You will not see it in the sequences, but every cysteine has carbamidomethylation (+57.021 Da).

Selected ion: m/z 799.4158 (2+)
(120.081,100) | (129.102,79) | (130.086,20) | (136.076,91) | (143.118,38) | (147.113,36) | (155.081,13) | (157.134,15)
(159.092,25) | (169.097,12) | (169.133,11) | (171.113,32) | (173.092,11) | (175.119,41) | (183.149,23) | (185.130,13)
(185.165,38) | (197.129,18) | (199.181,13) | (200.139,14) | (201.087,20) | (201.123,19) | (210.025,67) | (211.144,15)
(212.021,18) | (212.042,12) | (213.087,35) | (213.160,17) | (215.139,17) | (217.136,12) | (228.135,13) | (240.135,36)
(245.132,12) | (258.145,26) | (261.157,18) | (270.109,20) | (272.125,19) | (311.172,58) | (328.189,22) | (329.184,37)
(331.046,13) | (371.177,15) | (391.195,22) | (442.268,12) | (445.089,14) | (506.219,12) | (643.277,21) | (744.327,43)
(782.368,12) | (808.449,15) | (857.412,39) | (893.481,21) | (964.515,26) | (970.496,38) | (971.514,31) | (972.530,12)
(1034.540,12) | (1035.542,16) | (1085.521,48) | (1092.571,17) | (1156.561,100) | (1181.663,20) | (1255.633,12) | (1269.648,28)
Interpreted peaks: 175.119 y1 +R; 391.195 y3 +SE; 506.219 y4 +D; 643.277 y5 +H; 744.327 y6 +T; 857.412 y7 +L; 970.496 y8 +L; 1085.521 y9 +D; 1156.561 y10 +A; 1269.648 y11 +I; 171.113 b2 +GL; 258.145 b3 +S; 329.184 b4 +A; 442.268 b5 +I; 240.135 b3-H2O; 311.172 b4-H2O; 143.118 a2
Possible sequences:
* GLSAIADLLTHDSER, 99%
Mods: none
Monoisotopic mass: 1596.8107 Da
Mass error: +3.9 ppm
Explained intensity: 36%
Source protein: Catenin delta 1 (CTNND1, A0A3Q2U1A5)
Position in protein: 712-726
Protein's organism: Gallus gallus
Precursor neutral mass: 1596.817 Da
Stretches of unproven order: G1-L2, S13-E14

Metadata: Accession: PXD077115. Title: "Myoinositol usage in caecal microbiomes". Source organism: Gallus gallus. The sample: material: enrichment culture cell pellet from caecal digesta; treatment: 13C-labelled myo-inositol, 1 mM; dose: 1 mM; time: 8 hour incubation; medium: anaerobic minimal medium, 39 °C. The digest was prepared with trypsin. Which instrument and fragmentation? Q Exactive HF and HCD.